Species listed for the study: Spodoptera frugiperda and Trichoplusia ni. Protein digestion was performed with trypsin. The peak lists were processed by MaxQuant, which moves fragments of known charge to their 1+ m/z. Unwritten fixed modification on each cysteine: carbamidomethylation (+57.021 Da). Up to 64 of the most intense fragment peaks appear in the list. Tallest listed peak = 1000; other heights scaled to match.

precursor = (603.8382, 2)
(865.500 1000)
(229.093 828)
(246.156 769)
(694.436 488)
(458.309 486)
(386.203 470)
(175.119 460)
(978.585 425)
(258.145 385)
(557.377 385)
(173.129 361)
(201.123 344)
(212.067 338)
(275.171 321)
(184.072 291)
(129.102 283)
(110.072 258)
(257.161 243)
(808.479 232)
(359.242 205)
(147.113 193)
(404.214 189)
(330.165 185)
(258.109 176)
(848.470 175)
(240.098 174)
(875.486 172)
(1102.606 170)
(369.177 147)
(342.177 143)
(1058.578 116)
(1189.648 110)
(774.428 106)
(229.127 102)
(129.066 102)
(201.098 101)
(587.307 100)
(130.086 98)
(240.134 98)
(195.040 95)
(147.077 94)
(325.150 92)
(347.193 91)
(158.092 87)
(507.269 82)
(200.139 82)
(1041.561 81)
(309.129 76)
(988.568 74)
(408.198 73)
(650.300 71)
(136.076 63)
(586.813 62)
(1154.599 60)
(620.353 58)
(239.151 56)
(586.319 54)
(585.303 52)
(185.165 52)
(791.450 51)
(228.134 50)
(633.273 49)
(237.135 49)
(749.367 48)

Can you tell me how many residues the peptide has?
Its length is 11 residues.

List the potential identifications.
NNLGNHVVIAR [0.99]

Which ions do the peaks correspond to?
110.072 imm(H); 158.092 y1-NH3; 175.119 y1; 200.139 int. NL-CO; 201.098 a2; 212.067 b2-NH3; 228.134 int. NL; 229.093 b2; 229.127 y2-NH3; 237.135 int. HV; 246.156 y2; 309.129 int. GNH; 325.150 b3-NH3; 342.177 b3; 359.242 y3; 408.198 int. GNHV; 458.309 y4; 557.377 y5; 633.273 b6-NH3; 650.300 b6; 694.436 y6; 749.367 b7; 791.450 y7-NH3; 808.479 y7; 848.470 y8-NH3; 865.500 y8; 978.585 y9

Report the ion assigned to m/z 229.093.
mz=229.093; ion=b2; description=the first 2 residues (NN), charge 1+